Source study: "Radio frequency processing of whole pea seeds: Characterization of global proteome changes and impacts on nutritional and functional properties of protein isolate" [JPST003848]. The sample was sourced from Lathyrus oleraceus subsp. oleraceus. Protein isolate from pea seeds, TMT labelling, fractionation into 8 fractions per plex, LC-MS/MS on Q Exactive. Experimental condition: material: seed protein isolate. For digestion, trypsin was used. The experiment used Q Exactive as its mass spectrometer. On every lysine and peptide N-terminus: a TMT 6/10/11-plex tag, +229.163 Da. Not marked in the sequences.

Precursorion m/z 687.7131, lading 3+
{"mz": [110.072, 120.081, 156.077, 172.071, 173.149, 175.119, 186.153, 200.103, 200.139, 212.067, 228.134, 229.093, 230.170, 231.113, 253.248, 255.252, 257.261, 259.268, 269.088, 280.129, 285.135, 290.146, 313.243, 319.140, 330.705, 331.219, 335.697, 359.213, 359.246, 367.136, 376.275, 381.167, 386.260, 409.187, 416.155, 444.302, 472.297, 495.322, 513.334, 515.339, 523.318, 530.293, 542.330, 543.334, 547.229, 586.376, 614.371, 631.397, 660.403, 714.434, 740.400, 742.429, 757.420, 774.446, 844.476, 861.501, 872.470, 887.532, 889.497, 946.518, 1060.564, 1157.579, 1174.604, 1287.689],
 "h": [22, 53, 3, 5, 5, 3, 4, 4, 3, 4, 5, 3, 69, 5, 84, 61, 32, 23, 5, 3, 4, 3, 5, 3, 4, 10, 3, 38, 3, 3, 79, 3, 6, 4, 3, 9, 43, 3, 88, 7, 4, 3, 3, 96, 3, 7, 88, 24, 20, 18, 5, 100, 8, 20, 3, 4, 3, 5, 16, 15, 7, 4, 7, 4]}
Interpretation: ELAAQFGNNLNFHK (almost certain)
Modified residues: only the fixed ones | Calculated mass: 2060.1209 Da | Precursor error: -1.7 ppm | Matched intensity: 74% | From protein: UDP-glucose 4-epimerase (KIW84_025439, A0A9D5BDK5) | Taxon: Pisum sativum
Peaks accounted for: 110.072 (H immonium) | 120.081 (F immonium) | 172.071 (int(GN)) | 200.103 (int(AQ)) | 200.139 (int(NL-CO)) | 228.134 (int(NL)) | 229.093 (int(NN)) | 230.170 (tag ion) | 285.135 (int(FH)) | 319.140 (int(FGN)) | 330.705 (y3^2) | 331.219 (a1) | 359.213 (b1) | 359.246 (y1-NH3) | 376.275 (y1) | 444.302 (a2) | 472.297 (b2) | 495.322 (y2-H2O) | 513.334 (y2) | 515.339 (a3) | 543.334 (b3) | 586.376 (a4) | 614.371 (b4) | 660.403 (y3) | 714.434 (a5) | 742.429 (b5) | 757.420 (y4-NH3) | 774.446 (y4) | 861.501 (a6) | 872.470 (b6-NH3) | 887.532 (y5) | 889.497 (b6) | 946.518 (b7) | 1060.564 (b8) | 1157.579 (b9-NH3) | 1174.604 (b9) | 1287.689 (b10)